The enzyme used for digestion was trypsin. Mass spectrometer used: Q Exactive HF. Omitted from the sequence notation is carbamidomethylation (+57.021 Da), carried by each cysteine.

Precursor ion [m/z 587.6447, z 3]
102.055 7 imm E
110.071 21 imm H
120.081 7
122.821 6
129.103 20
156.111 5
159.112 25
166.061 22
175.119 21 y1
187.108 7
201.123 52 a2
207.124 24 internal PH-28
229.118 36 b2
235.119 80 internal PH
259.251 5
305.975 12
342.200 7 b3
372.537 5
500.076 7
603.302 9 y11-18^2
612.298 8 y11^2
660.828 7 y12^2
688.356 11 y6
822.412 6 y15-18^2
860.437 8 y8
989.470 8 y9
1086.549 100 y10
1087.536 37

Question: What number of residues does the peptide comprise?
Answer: Its length is 16 residues.

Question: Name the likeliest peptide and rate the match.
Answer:
* VELVPHPETAPTTVDR (prob. 0.99)